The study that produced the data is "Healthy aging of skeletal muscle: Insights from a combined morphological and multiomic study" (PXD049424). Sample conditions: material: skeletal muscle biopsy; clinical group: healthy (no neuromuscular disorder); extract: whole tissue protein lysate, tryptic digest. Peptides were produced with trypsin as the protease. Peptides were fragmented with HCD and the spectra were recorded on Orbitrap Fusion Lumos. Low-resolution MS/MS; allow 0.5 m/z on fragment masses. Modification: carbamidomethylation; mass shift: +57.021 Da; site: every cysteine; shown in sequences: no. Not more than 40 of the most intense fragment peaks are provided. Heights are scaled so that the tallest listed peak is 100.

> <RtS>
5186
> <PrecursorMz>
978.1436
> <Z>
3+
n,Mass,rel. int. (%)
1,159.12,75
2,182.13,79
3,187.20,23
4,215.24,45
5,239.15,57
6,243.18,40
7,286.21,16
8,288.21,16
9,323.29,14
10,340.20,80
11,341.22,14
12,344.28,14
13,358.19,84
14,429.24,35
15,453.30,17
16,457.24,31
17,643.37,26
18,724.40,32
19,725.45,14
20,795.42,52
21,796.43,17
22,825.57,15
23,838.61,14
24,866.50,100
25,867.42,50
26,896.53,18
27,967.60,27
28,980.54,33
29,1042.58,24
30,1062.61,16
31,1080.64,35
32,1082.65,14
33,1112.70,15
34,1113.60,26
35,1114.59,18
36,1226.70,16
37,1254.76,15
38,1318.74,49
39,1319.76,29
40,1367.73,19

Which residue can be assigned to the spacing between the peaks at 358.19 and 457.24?
It works out to 99.05, which fits valine (V) (residue mass 99.07).

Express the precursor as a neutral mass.
In daltons, 2931.409, from (m/z − 1.00728) × 3.

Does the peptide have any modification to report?
No, none.

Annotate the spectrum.
ion	m/z
immonium W	159.12
y1+	182.13
a2+	215.24
y2+	239.15
b2+	243.18
y3+	340.20
b3+	358.19
a4+	429.24
y4+	453.30
b4+	457.24
b5+	643.37
b9+	1042.58
b20++	1112.70
b10+	1113.60
b10+ isotope	1114.59
b11+	1226.70
y13+	1318.74
y13+ isotope	1319.76

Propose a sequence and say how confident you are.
{"IEDVWGENVALTWTPPKDDGNAAITGY": 0.99}

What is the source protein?
Myosin-binding protein C, slow-type (MYBPC1, Q00872), residues 940 to 966.